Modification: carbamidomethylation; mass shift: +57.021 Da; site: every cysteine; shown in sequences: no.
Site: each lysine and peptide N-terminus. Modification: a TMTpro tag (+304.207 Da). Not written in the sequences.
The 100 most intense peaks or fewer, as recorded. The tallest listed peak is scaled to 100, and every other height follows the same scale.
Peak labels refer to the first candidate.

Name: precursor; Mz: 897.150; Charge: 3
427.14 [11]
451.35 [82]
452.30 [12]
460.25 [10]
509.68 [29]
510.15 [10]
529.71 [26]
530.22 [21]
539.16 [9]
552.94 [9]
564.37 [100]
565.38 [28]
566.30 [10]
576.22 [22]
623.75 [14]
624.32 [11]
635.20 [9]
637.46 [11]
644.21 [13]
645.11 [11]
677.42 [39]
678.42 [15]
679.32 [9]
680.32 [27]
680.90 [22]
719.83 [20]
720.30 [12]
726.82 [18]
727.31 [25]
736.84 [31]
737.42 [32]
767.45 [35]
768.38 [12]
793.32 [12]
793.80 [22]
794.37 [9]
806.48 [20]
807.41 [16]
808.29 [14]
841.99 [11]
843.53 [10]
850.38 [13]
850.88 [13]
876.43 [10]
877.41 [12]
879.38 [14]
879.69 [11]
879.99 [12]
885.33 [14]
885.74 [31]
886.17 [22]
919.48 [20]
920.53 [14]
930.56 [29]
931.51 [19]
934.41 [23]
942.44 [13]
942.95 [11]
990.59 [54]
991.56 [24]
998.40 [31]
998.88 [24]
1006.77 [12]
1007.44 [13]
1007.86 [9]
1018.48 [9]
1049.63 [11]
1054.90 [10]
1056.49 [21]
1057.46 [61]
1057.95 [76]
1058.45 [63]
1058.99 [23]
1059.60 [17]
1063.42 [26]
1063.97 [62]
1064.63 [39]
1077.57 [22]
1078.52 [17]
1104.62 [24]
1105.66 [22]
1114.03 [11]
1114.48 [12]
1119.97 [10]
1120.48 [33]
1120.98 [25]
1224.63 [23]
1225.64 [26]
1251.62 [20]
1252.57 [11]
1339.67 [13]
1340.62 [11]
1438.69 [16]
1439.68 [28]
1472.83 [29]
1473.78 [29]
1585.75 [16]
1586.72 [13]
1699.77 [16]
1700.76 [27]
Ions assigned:
mz,ion
451.35,y1 +K
564.37,y2 +L
677.42,y3 +I
806.48,y4 +E
990.59,y6 +PS
1104.62,y7 +N
552.94,y7(2+)
1251.62,y8 +M[+15.9949]
767.45,b4
930.56,b5 +Y
1077.57,b6 +F
1224.63,b7 +F
1339.67,b8 +D
1438.69,b9 +V
719.83,b9(2+)
1585.75,b10 +M[+15.9949]
793.32,b10(2+)
1699.77,b11 +N
850.38,b11(2+)
942.44,b13(2+) +PS
1007.44,b14(2+) +E
1063.97,b15(2+) +I
1120.48,b16(2+) +L
1049.63,a6
452.30,y1 13C
565.38,y2 13C
678.42,y3 13C
768.38,b4 13C
931.51,b5 13C
991.56,y6 13C
1078.52,b6 13C
1252.57,y8 13C
1340.62,b8 13C
1586.72,b10 13C
Peptide call: YLSVYFFDVM[+15.9949]NPSEILK
Chance of being right: 99%
Elemental formula: C115[13C]14H195N21[15N]4O34S
Intensity explained: 39%
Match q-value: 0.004
Peptide ends: one end was not made by the enzyme
Order not shown by the fragments: Y1-V4, P12-S13

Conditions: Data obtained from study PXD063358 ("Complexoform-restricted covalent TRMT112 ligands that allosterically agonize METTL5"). The sample originates from Homo sapiens. Sample details: strain: Ramos; material: cells; extract: streptavidin enrichment of probe-labelled proteins (protein-directed ABPP); method: TMT multiplex, MS3, Orbitrap; multiplexed conditions: DMSO or competitors FWG-1A, FWG-1B, FWG-2A, FWG-2B (50 µM, 3 h) followed by alkyne probes FWG-3A, FWG-3B, FWG-4A, FWG-4B (10 µM, 1 h); fraction: 10. Digestion protease: trypsin. The spectra were recorded with CID fragmentation. Fragment m/z values are accurate only to about 0.5.